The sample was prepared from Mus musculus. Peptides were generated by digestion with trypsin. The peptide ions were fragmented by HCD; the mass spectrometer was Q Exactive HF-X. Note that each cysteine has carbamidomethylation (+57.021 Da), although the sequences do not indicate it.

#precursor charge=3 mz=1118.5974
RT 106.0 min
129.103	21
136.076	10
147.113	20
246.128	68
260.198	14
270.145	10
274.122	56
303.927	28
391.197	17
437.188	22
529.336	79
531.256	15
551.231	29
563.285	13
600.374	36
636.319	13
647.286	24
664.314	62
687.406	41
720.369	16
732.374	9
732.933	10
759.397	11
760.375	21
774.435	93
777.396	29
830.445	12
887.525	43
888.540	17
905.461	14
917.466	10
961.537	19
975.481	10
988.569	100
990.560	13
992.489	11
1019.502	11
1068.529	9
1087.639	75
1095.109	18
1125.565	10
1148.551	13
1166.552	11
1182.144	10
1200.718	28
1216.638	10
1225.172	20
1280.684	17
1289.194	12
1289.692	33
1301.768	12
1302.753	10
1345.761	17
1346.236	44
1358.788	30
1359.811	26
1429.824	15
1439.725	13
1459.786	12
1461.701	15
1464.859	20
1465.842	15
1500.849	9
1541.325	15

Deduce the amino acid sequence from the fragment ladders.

With a charge of 3+, the precursor at m/z 1118.5974 amounts to 3352.770 Da as a neutral molecule.

y series read C-terminus first; origin at water plus a proton (19.018):
y1 147.113: +128.095 = K
y2 260.198: +113.085 = L/I
y? 529.336: +269.138 = an unread stretch
y? 600.374: +71.038 = A
y? 687.406: +87.032 = S
y? 774.435: +87.029 = S
y? 887.525: +113.090 = L/I
y? 988.569: +101.044 = T
y? 1087.639: +99.070 = V
y? 1200.718: +113.079 = L/I
y? 1301.768: +101.050 = T
y? 1358.788: +57.020 = G
y? 1429.824: +71.036 = A
y? 1500.849: +71.025 = A
Step from the final y ion to the whole peptide (MH+): 1852.93 = an unread stretch

b-ion ladder, read starting at the N-terminus, from a single proton (1.007):
b2 274.122: +273.115 = possibly C(+57.02) + L/I, or S + W
b3 437.188: +163.066 = Y
b4 551.231: +114.043 = N
b5 664.314: +113.083 = L/I
b6 777.396: +113.082 = L/I
b7 905.461: +128.065 = Q
b8 992.489: +87.028 = S
b10 1166.552: +174.063 = possibly S + S

b 1166.552 plus y 1500.849 differs from the neutral mass plus two protons by 687.38 = an unread stretch

That gives <273.115>YNLLQS<174.063><687.38>AAGTLVTLSSA<269.138>LK; these steps do not settle the rest. Each L may be isoleucine.

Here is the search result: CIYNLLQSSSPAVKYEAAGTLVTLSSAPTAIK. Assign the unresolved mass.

C(cam)I accounts for the 273.115 gap (calc. 273.115).
SS accounts for the 174.063 gap (calc. 174.064).
PAVKYE accounts for the 687.38 gap (calc. 687.359).
PTA accounts for the 269.138 gap (calc. 269.138).
Peptide mass: 3352.759 Da (calculated).

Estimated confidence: secure, 99%
Assigned peaks:
y1: 147.113
y2: 260.198
y5: 529.336
y6: 600.374
y7: 687.406
y8: 774.435
y9: 887.525
y10: 988.569
y11: 1087.639
y12: 1200.718
y13: 1301.768
y14: 1358.788
y15: 1429.824
y16: 1500.849
y25++: 1225.172
y26++: 1289.194
b2: 274.122
b3: 437.188
b4: 551.231
b5: 664.314
b6: 777.396
b7: 905.461
b8: 992.489
b10: 1166.552
y1-H2O: 129.103
y25-NH3++: 1216.638
y26-NH3++: 1280.684
b5-NH3: 647.286
b6-H2O: 759.397
b6-NH3: 760.375
b10-H2O: 1148.551
b20-H2O++: 1068.529
b21-NH3++: 1125.565
a2: 246.128
a5: 636.319
int(APT): 270.145
int(IYN): 391.197
immonium Y: 136.076
y26++ isotope: 1289.692